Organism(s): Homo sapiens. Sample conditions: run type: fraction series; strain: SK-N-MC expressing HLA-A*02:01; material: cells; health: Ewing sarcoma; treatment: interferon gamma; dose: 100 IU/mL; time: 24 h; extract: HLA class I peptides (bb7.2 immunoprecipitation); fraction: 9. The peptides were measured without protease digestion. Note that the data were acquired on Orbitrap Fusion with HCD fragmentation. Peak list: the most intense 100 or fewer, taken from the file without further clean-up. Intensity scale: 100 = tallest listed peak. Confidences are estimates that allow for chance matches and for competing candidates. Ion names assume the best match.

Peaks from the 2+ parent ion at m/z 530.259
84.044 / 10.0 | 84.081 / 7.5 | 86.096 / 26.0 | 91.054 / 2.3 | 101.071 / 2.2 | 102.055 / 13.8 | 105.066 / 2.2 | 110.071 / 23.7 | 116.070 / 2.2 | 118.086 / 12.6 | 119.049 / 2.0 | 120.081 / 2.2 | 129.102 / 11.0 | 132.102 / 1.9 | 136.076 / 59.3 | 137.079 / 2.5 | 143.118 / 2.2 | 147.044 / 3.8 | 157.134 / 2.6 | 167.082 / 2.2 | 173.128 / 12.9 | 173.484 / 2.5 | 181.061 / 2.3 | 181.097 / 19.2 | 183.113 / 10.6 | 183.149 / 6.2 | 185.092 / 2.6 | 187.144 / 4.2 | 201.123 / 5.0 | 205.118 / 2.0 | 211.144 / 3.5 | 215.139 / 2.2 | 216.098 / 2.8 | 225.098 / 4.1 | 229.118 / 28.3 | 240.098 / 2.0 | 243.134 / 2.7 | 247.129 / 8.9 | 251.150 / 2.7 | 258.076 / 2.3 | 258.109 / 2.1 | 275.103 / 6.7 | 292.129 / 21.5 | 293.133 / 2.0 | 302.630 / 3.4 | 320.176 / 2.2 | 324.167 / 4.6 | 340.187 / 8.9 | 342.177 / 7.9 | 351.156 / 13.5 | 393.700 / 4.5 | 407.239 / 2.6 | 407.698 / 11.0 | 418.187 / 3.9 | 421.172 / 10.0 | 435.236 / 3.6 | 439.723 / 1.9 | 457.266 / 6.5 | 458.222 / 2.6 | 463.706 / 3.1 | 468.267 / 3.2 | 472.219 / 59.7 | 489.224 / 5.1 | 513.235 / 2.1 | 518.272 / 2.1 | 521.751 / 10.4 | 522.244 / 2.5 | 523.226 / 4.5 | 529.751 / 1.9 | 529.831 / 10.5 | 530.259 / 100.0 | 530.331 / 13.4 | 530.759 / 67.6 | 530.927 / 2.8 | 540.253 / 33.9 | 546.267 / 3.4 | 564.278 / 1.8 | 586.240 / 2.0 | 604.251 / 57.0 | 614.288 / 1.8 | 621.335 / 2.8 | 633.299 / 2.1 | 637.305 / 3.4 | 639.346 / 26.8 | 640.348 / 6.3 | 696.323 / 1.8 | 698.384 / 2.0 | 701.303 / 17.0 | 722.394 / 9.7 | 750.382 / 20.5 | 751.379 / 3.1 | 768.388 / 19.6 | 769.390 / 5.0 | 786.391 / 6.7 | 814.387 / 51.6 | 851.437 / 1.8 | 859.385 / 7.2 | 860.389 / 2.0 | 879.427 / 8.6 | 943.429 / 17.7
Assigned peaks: [(118.086, "y1"), (205.118, "y2"), (342.177, "y3"), (639.346, "y6"), (320.176, "y6 2+"), (768.388, "y7"), (292.129, "b2"), (421.172, "b3"), (324.167, "y3-H2O"), (621.335, "y6-H2O"), (750.382, "y7-H2O"), (879.427, "y8-NH3"), (439.723, "y8-H2O 2+"), (275.103, "b2-NH3"), (521.751, "prec-NH3 2+"), (530.259, "prec 2+"), (435.236, "internal PSLH"), (84.044, "imm(E-H2O)"), (86.096, "imm(L/I)"), (101.071, "imm(Q)"), (102.055, "imm(E)"), (110.071, "imm(H)"), (136.076, "imm(Y)"), (137.079, "imm(Y) M+1"), (293.133, "b2 M+1"), (530.759, "prec 2+ M+1"), (640.348, "y6 M+1"), (751.379, "y7-H2O M+1"), (769.390, "y7 M+1")]
Leading candidate: YQEPSLHSV
Chance of being right: 0.99
Formula: C47H70N12O16 | Calculated monoisotopic mass: 1058.5033 Da | Share of listed intensity explained: 46% | Protein's organism: Homo sapiens | Residues whose order the peaks leave open: Y1-Q2, P4-L6
Another precursor seems to contribute: RM[Oxidation]NADPLEV, charge 2, m/z 530.76; its peaks: y2 247.129, b3 418.187, y4 457.266, b4 489.224, b5 604.251, b6 701.303, b7 814.387, b8 943.429